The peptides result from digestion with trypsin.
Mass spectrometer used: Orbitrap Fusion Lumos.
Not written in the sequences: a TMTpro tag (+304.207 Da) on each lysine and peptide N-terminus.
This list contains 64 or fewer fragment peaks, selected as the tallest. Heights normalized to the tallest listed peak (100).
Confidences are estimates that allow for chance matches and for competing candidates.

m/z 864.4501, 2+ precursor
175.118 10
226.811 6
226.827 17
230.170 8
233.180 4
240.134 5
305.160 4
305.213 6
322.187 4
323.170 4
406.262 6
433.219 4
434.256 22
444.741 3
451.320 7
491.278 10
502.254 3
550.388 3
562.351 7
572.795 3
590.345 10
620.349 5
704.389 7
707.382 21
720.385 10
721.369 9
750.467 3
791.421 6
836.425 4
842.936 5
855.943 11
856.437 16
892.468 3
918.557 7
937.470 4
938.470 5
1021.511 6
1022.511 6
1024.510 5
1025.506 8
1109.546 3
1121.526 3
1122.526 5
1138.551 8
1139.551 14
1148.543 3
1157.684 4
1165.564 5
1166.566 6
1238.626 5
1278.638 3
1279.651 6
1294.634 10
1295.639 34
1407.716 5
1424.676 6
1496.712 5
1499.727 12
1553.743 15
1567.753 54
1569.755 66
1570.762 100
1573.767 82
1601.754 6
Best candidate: EGVNSTESGLQFR
Match confidence: high
Modifications: only the fixed ones; Monoisotopic mass: 1726.8811 Da; Bond coverage: 12 of 12; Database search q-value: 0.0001; Residues whose order the peaks leave open: none
Identified fragments: [(434.256, "b1"), (707.382, "y6"), (1294.634, "y12"), (175.118, "y1"), (590.345, "b3"), (491.278, "b2"), (1138.551, "y10"), (704.389, "b4"), (562.351, "a3"), (791.421, "b5"), (1022.511, "b7+i"), (1166.566, "b9+i"), (1021.511, "b7"), (305.213, "whole tag"), (406.262, "a1"), (1024.510, "y9"), (620.349, "y5"), (1165.564, "b9"), (322.187, "y2"), (305.160, "y2-17"), (836.425, "y7"), (433.219, "y3-17"), (937.470, "y8"), (892.468, "b6"), (1121.526, "y10-17"), (1278.638, "b10"), (1148.543, "b9-17")]